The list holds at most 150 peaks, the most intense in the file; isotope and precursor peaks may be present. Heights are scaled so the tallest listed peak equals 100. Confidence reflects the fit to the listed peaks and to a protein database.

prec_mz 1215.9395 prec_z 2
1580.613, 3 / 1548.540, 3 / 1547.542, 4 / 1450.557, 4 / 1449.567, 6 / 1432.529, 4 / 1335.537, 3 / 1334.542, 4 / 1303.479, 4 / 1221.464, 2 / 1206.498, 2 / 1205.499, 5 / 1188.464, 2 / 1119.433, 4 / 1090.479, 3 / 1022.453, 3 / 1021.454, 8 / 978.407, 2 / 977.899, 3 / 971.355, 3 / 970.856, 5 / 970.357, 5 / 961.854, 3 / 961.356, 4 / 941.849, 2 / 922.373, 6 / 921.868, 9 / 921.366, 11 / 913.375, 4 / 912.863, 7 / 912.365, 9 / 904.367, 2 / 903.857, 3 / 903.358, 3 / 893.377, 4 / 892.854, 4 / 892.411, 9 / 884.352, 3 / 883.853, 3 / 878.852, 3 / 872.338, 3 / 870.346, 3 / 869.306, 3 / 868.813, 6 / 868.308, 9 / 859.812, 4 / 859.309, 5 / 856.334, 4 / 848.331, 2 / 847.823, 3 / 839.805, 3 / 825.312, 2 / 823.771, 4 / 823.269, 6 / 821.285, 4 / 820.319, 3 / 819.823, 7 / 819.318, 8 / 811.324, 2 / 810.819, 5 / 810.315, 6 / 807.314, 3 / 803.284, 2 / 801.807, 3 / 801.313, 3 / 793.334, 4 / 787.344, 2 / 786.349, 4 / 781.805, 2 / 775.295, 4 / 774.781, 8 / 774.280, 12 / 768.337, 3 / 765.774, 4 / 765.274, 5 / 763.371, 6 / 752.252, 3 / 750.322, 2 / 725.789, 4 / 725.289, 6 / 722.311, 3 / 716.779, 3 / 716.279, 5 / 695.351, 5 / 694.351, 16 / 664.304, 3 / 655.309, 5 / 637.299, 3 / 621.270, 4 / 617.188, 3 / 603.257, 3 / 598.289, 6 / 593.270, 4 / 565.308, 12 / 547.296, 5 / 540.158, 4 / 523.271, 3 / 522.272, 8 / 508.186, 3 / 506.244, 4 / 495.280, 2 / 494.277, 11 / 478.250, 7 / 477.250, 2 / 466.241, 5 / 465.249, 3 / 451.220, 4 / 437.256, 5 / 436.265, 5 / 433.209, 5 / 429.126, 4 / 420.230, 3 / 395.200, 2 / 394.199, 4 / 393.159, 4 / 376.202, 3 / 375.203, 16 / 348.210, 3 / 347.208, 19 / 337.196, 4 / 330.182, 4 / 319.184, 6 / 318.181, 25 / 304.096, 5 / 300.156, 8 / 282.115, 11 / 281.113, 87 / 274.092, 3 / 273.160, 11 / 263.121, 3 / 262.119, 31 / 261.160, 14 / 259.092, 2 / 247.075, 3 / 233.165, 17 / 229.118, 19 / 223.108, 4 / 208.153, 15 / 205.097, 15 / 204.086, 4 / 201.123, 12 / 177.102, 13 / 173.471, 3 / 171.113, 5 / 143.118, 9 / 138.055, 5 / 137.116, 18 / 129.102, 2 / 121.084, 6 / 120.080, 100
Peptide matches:
1. VEAK[+8.0142]EES[+79.9663]EES[+79.9663]DEDMGFGLFD (99%)
Mods: a heavy SILAC label on K4, phosphorylation on S7 and phosphorylation on S10; Formula: C89[13C]6H141N19[15N]2O47P2S; Calculated mass: 2429.8627 Da; Explained intensity: 63%; Order not shown by the fragments: V1-E2, S7-E9, S10-D13, F19-D20
Assignments: 281.113 = y2 | 394.199 = y3 | 451.220 = y4 | 598.289 = y5 | 655.309 = y6 | 786.349 = y7 | 229.118 = b2 | 300.156 = b3 | 436.265 = b4 | 565.308 = b5 | 694.351 = b6 | 1119.433 = b9 | 823.269 = b13^2 | 433.209 = y4-H2O | 637.299 = y6-H2O | 768.337 = y7-H2O | 547.296 = b5-H2O | 763.371 = b7-H3PO4 | 892.411 = b8-H3PO4 | 1021.454 = b9-H3PO4 | 1188.464 = b10-H3PO4 | 1303.479 = b11-H3PO4 | 1432.529 = b12-H3PO4 | 1547.542 = b13-H3PO4 | 774.280 = b13-H3PO4^2 | 839.805 = b14-H3PO4^2 | 868.308 = b15-H3PO4^2 | 941.849 = b16-H3PO4^2 | 970.357 = b17-H3PO4^2 | 201.123 = a2 | 143.118 = GL-CO internal | 171.113 = GL internal | 177.102 = GF-CO internal | 205.097 = GF internal | 208.153 = AK[+8.0142] internal | 233.165 = LF-CO internal | 247.075 = DM internal | 259.092 = EE internal | 261.160 = LF internal | 262.119 = GFG internal | 304.096 = DMG internal | 318.181 = FGL internal | 319.184 = EAK[+8.0142]-H2O internal | 337.196 = EAK[+8.0142] internal | 375.203 = GFGL internal | 393.159 = MGFG internal | 395.200 = K[+8.0142]EE internal | 465.249 = FGLF internal | 466.241 = EAK[+8.0142]E internal | 120.080 = imm. F | 121.084 = imm. F 13C | 263.121 = GFG internal 13C | 282.115 = y2 13C | 376.202 = GFGL internal 13C | 695.351 = b6 13C | 774.781 = b13-H3PO4^2 13C | 775.295 = b13-H3PO4^2 13C2 | 787.344 = y7 13C | 823.771 = b13^2 13C | 868.813 = b15-H3PO4^2 13C | 869.306 = b15-H3PO4^2 13C2 | 970.856 = b17-H3PO4^2 13C | 971.355 = b17-H3PO4^2 13C2 | 1022.453 = b9-H3PO4 13C | 1548.540 = b13-H3PO4 13C

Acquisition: Sample organism: Homo sapiens. Which instrument? Orbitrap Fusion.